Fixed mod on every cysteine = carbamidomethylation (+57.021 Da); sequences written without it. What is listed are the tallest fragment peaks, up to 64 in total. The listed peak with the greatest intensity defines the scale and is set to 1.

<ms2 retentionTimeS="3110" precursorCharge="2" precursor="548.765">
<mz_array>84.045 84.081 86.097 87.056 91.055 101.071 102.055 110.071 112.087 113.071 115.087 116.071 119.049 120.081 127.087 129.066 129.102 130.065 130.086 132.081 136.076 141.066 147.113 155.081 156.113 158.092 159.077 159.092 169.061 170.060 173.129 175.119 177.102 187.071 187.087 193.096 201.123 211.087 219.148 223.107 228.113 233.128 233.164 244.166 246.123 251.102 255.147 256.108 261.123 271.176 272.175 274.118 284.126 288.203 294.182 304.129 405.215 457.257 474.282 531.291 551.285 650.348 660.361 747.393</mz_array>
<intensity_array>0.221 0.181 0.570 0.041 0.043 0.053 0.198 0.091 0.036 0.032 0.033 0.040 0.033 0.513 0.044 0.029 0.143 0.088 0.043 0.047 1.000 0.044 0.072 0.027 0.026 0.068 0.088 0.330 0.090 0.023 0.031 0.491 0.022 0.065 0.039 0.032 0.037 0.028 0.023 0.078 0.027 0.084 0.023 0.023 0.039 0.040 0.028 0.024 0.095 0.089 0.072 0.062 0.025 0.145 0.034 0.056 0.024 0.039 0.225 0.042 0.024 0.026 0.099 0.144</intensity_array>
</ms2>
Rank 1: EGYSWWIR
ID confidence: 99%
Close rivals: none
Elemental formula: C53H69N13O13
Theoretical neutral mass: 1095.5138 Da
Bond coverage: 6 of 7
Neutral mass: 1095.515 Da
Residues whose order the peaks leave open: E1-G2
Ions assigned:
ion	m/z
E-H2O immonium	84.045
L/I immonium	86.097
a1	102.055
R-NH3 immonium	112.087
Y immonium	136.076
y1-NH3	158.092
a2	159.077
W immonium	159.092
b2-H2O	169.061
y1	175.119
b2	187.071
internal YS-CO	223.107
internal SW-CO	246.123
internal YS	251.102
internal SW-H2O	256.108
y2-NH3	271.176
internal SW	274.118
y2	288.203
y3-NH3	457.257
y3	474.282
y4	660.361
y5	747.393

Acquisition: The sample was digested using trypsin. Ions fragmented via HCD.